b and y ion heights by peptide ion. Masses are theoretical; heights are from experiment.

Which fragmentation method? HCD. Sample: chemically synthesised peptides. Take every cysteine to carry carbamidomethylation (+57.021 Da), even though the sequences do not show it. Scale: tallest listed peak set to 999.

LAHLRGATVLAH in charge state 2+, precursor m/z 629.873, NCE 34
156.077 = 999 (y_1)
185.128 = 7 (b_2)
227.114 = 320 (y_2)
322.187 = 54 (b_3)
340.198 = 59 (y_3)
360.219 = 8 (b_7^2)
410.743 = 96 (b_8^2)
435.271 = 15 (b_4)
439.266 = 12 (y_4)
460.277 = 116 (b_9^2)
516.819 = 53 (b_10^2)
537.812 = 35 (y_10^2)
540.314 = 7 (y_5)
552.338 = 28 (b_11^2)
573.331 = 18 (y_11^2)
591.373 = 27 (b_5)
648.394 = 4 (b_6)
668.373 = 9 (y_7)
719.431 = 15 (b_7)
820.479 = 60 (b_8)
824.474 = 8 (y_8)
919.547 = 177 (b_9)
937.558 = 22 (y_9)
1032.631 = 213 (b_10)
1074.617 = 11 (y_10)
1103.668 = 366 (b_11)

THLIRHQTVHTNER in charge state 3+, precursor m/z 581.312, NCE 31
175.119 = 96 (y_1)
239.114 = 337 (b_2)
328.659 = 104 (y_5^2)
352.198 = 142 (b_3)
443.754 = 57 (b_7^2)
494.278 = 99 (b_8^2)
519.252 = 98 (y_4)
543.812 = 62 (b_9^2)
639.327 = 120 (y_10^2)
656.311 = 151 (y_5)
695.869 = 386 (y_11^2)
752.411 = 999 (y_12^2)
856.427 = 70 (y_7)
1086.617 = 65 (b_9)

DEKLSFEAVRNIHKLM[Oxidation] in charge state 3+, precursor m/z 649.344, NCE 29
166.053 = 546 (y_1)
245.077 = 140 (b_2)
279.137 = 192 (y_2)
373.172 = 120 (b_3)
407.232 = 115 (y_3)
486.256 = 237 (b_4)
513.797 = 50 (y_8^2)
544.291 = 67 (y_4)
549.316 = 70 (y_9^2)
573.288 = 73 (b_5)
613.837 = 91 (y_10^2)
687.372 = 216 (y_11^2)
720.356 = 72 (b_6)
730.888 = 999 (y_12^2)
770.399 = 116 (b_13^2)
787.430 = 792 (y_13^2)
834.447 = 194 (b_14^2)
851.477 = 193 (y_14^2)
890.989 = 86 (b_15^2)

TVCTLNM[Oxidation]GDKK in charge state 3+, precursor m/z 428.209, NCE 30
147.113 = 591 (y_1)
201.123 = 603 (b_2)
275.208 = 681 (y_2)
354.671 = 78 (y_6^2)
411.213 = 70 (y_7^2)
447.256 = 307 (y_4)
461.737 = 167 (y_8^2)
541.752 = 999 (y_9^2)
594.292 = 290 (y_5)
708.334 = 599 (y_6)
821.419 = 510 (y_7)
922.466 = 208 (y_8)

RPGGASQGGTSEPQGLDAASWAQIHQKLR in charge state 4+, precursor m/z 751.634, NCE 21
175.119 = 23 (y_1)
356.180 = 17 (b_8^2)
384.691 = 29 (b_9^2)
435.215 = 109 (b_10^2)
478.731 = 51 (b_11^2)
543.252 = 361 (b_12^2)
591.779 = 28 (b_13^2)
640.346 = 869 (y_17^3)
654.332 = 58 (b_7)
655.808 = 53 (b_14^2)
669.375 = 15 (y_11^2)
683.361 = 28 (y_18^3)
684.319 = 29 (b_15^2)
704.894 = 30 (y_12^2)
711.353 = 34 (b_8)
712.371 = 19 (y_19^3)
740.861 = 36 (b_16^2)
746.054 = 154 (y_20^3)
762.408 = 107 (y_13^2)
768.375 = 65 (b_9)
798.374 = 27 (b_17^2)
818.950 = 36 (y_14^2)
847.460 = 145 (y_15^2)
869.411 = 111 (b_19^2)
869.422 = 111 (b_10)
898.451 = 97 (y_26^3)
956.454 = 48 (b_11)
960.016 = 999 (y_17^2)
1024.537 = 35 (y_18^2)
1068.053 = 59 (y_19^2)
1085.497 = 285 (b_12)

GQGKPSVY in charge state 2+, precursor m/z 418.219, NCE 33
182.081 = 999 (y_1)
186.087 = 276 (b_2)
243.109 = 39 (b_3)
281.150 = 152 (y_2)
368.182 = 33 (y_3)
371.204 = 21 (b_4)
465.234 = 625 (y_4)
468.257 = 9 (b_5)
555.289 = 94 (b_6)
593.329 = 43 (y_5)
650.351 = 342 (y_6)
654.357 = 95 (b_7)

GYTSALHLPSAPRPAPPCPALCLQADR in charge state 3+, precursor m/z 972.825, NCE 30
175.119 = 97 (y_1)
221.092 = 20 (b_2)
322.140 = 21 (b_3)
480.209 = 41 (b_5)
593.293 = 39 (b_6)
676.359 = 16 (b_13^2)
699.337 = 45 (y_12^2)
730.352 = 172 (b_7)
760.404 = 11 (b_15^2)
808.931 = 5 (b_16^2)
843.436 = 259 (b_8)
909.959 = 46 (y_16^2)
937.473 = 8 (b_18^2)
940.489 = 7 (b_9)
945.477 = 18 (y_17^2)
946.477 = 17 (y_8)
988.993 = 34 (y_18^2)
1037.520 = 999 (y_19^2)
1043.530 = 22 (y_9)
1094.062 = 263 (y_20^2)
1098.558 = 8 (b_11)
1162.591 = 271 (y_21^2)
1219.133 = 67 (y_22^2)
1254.652 = 23 (y_23^2)
1298.168 = 27 (y_24^2)
1348.692 = 16 (y_25^2)
1397.666 = 18 (y_12)
1565.756 = 13 (y_14)

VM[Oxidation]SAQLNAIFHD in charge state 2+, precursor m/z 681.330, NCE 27
247.111 = 381 (b_2)
271.104 = 205 (y_2)
334.143 = 143 (b_3)
405.180 = 79 (b_4)
418.172 = 247 (y_3)
479.243 = 8 (y_8^2)
531.256 = 113 (y_4)
533.239 = 60 (b_5)
558.278 = 12 (y_10^2)
602.293 = 119 (y_5)
614.811 = 16 (b_11^2)
631.795 = 145 (y_11^2)
646.323 = 46 (b_6)
716.336 = 247 (y_6)
760.366 = 13 (b_7)
829.420 = 284 (y_7)
831.403 = 37 (b_8)
944.487 = 27 (b_9)
957.479 = 219 (y_8)
1028.516 = 198 (y_9)
1091.555 = 15 (b_10)
1115.548 = 999 (y_10)
1262.583 = 28 (y_11)

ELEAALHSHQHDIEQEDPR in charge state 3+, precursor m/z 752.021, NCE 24
175.119 = 18 (y_1)
243.134 = 22 (b_2)
272.172 = 999 (y_2)
372.177 = 12 (b_3)
387.199 = 4 (y_3)
443.214 = 6 (b_4)
514.251 = 15 (b_5)
516.241 = 2 (y_4)
558.775 = 6 (b_10^2)
569.760 = 14 (y_9^2)
627.305 = 13 (b_11^2)
633.789 = 4 (y_10^2)
644.300 = 8 (y_5)
684.818 = 32 (b_12^2)
702.319 = 10 (y_11^2)
741.360 = 32 (b_13^2)
745.835 = 23 (y_12^2)
764.394 = 13 (b_7)
773.342 = 14 (y_6)
805.882 = 24 (b_14^2)
814.364 = 42 (y_13^2)
851.426 = 7 (b_8)
869.911 = 12 (b_15^2)
870.906 = 49 (y_14^2)
886.427 = 16 (y_7)
906.425 = 32 (y_15^2)
934.432 = 16 (b_16^2)
941.943 = 40 (y_16^2)
988.485 = 6 (b_9)
991.946 = 881 (b_17^2)
1001.453 = 18 (y_8)
1006.464 = 50 (y_17^2)
1116.543 = 13 (b_10)
1138.512 = 7 (y_9)
1253.602 = 3 (b_11)
1368.629 = 5 (b_12)
1481.713 = 4 (b_13)

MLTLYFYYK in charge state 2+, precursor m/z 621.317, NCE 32
147.113 = 126 (y_1)
245.132 = 419 (b_2)
310.176 = 299 (y_2)
346.180 = 180 (b_3)
448.731 = 14 (y_6^2)
459.264 = 9 (b_4)
473.239 = 350 (y_3)
620.308 = 341 (y_4)
783.371 = 594 (y_5)
896.455 = 318 (y_6)
997.503 = 999 (y_7)
1110.587 = 190 (y_8)

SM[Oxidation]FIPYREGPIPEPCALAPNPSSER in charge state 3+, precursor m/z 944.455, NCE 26
175.119 = 40 (y_1)
235.075 = 333 (b_2)
345.164 = 23 (y_6^2)
382.143 = 569 (b_3)
391.194 = 22 (y_3)
393.691 = 66 (y_7^2)
495.227 = 171 (b_4)
575.278 = 108 (y_5)
597.784 = 49 (b_10^2)
649.812 = 869 (y_12^2)
654.326 = 46 (b_11^2)
762.859 = 310 (y_14^2)
767.374 = 21 (b_13^2)
786.374 = 999 (y_7)
857.411 = 442 (y_8)
911.444 = 18 (b_7)
931.434 = 28 (b_16^2)
970.495 = 239 (y_9)
987.976 = 29 (b_17^2)
1023.495 = 37 (b_18^2)
1039.010 = 17 (y_19^2)
1041.532 = 209 (y_10)
1097.508 = 58 (b_9)
1120.542 = 19 (y_20^2)
1169.068 = 929 (y_21^2)
1201.563 = 63 (y_11)
1225.610 = 63 (y_22^2)
1298.616 = 427 (y_12)
1299.145 = 130 (y_23^2)
1307.645 = 695 (b_11)
1427.658 = 39 (y_13)
1524.711 = 187 (y_14)
1533.741 = 237 (b_13)

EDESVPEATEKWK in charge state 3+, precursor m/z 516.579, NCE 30
147.113 = 96 (y_1)
245.077 = 30 (b_2)
333.192 = 14 (y_2)
381.711 = 13 (y_6^2)
446.232 = 15 (y_7^2)
494.759 = 999 (y_8^2)
544.293 = 96 (y_9^2)
587.809 = 50 (y_10^2)
652.330 = 44 (y_11^2)
691.377 = 53 (y_5)
709.844 = 28 (y_12^2)
762.414 = 60 (y_6)
891.457 = 33 (y_7)
988.510 = 58 (y_8)